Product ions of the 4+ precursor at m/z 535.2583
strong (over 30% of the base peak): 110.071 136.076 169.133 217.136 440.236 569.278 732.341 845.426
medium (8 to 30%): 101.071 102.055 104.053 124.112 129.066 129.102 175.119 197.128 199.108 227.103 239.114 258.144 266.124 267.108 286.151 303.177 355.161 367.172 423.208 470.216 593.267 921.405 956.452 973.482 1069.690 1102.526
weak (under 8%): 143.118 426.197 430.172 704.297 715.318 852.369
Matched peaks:
- 175.12: y(1) +R
- 303.18: y(2) +Q
- 440.24: y(3) +H
- 569.28: y(4) +E
- 732.34: y(5) +Y
- 845.43: y(6) +I
- 973.48: y(7) +Q
- 1102.53: y(8) +E
- 286.15: y(2)-NH3
- 423.21: y(3)-NH3
- 715.32: y(5)-NH3
- 956.45: y(7)-NH3
- 217.14: a(2)
- 199.11: internal-PE-CO
- 227.10: internal-PE
- 239.11: internal-TH
- 266.12: internal-HQ
- 267.11: internal-EH
- 355.16: internal-PEQ
- 367.17: internal-QTH
- 426.20: internal-PEQA
- 430.17: internal-YEH
- 101.07: imm Q
- 102.06: imm E
- 104.05: imm M
- 110.07: imm H
- 136.08: imm Y
Peptide: LMQTHPEQAEQIYEHQR (99%)
Modified residues: none
Theoretical neutral mass: 2137.0011 Da
Intensity explained: 75%
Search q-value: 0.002
Protein match: Spectrin alpha (MGAL_10B045158, A0A8B6D810)
Precursor neutral mass: 2137.004 Da

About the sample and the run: Taxon: Mytilus galloprovincialis. Conditions of this sample: run type: fraction series; material: hemocytes; tmt mix: 5 control and 5 Vibrio splendidus infected pools; fraction: high pH fraction 1. Protease: trypsin. Run on LTQ Orbitrap Elite.